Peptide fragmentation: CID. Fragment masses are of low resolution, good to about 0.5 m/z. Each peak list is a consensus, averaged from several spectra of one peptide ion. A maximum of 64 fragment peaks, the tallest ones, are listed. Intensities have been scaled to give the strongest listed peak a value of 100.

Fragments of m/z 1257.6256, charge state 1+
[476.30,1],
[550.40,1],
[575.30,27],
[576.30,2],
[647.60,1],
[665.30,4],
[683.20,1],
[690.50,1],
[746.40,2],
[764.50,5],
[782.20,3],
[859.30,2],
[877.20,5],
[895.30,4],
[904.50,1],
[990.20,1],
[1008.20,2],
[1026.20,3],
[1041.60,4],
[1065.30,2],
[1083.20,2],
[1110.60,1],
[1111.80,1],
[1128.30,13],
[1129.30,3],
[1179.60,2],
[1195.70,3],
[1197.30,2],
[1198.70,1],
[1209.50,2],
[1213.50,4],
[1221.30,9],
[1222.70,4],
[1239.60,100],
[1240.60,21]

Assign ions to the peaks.
  575.30 y5+
  576.30 y5+ isotope
  782.20 b7+
  877.20 b8-H2O+
  895.30 b8+
  1128.30 y10+
  1129.30 y10+ isotope
  1239.60 parent-H2O+

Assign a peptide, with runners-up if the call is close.
ESHTIDVLMGR
Estimated probability: 99%